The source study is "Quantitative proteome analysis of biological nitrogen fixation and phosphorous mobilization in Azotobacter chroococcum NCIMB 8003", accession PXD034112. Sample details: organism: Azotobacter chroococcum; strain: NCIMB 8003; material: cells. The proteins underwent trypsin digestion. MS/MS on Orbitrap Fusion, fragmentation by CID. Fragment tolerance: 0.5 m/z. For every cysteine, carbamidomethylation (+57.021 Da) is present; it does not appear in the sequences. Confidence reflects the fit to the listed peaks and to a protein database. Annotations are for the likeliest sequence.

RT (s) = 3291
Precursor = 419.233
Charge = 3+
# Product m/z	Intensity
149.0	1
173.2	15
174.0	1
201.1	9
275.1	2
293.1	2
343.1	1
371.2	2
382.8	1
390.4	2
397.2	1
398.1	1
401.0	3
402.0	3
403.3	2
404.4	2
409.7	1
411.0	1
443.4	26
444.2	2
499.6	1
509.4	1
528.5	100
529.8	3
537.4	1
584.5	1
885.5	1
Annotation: 885.5 y7, 443.4 y7(2+), 528.5 y9(2+), 201.1 b2, 371.2 b4, 173.2 a2
Candidate: SLGIPLDFHEK (prob. 90%)
Mods: none; Theoretical neutral mass: 1254.6608 Da; Intensity explained: 82%; Bond coverage: 2 of 10; Observed mass: 1254.677 Da